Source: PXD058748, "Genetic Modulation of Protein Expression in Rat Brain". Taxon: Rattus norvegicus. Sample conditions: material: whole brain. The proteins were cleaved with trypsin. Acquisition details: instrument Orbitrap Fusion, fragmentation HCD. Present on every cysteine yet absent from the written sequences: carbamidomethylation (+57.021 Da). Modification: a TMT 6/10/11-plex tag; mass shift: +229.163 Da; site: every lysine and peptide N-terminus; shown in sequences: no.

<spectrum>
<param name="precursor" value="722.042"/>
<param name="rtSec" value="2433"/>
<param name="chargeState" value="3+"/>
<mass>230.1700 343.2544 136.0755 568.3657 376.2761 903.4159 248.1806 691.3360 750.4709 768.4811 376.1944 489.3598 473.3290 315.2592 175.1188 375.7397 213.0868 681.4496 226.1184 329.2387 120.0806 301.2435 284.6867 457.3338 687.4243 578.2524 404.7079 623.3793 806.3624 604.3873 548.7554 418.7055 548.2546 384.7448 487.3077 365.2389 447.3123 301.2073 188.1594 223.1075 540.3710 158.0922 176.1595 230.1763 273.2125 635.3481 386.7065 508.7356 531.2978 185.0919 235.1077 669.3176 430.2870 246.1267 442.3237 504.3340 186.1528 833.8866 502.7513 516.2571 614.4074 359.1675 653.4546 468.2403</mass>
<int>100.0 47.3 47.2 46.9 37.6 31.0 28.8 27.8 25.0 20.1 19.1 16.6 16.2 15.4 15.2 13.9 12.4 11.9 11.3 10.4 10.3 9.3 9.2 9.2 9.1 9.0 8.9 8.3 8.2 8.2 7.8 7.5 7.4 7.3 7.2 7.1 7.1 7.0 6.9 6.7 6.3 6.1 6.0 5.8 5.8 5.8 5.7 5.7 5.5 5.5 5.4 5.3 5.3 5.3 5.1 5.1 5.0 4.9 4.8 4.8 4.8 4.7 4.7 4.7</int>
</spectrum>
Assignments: imm. Y at 136.0755, y1-17 at 158.0922, y1 at 175.1188, int PD-28 at 185.0919, int PD at 213.0868, int PQ at 226.1184, whole tag at 230.1700, int YA at 235.1077, a1 at 315.2592, b1 at 343.2544, y3-17 at 359.1675, y3 at 376.1944, a3 at 540.3710, b3 at 568.3657, y5 at 578.2524, a4 at 653.4546, b4 at 681.4496, y6 at 691.3360, b5-18 at 750.4709, b5 at 768.4811, y7 at 806.3624, y8 at 903.4159
Rank 1: IPQISYASTAPDLSDNSR [0.99]
PTMs: only the fixed ones
Molecular formula: C90[13C]4H151N24[15N]O33
Intensity explained: 57%
Backbone bonds with an ion: 10 of 17
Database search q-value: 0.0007
Observed mass: 2163.104 Da
Order not shown by the fragments: P2-Q3, Y6-A10, S14-D15, N16-S17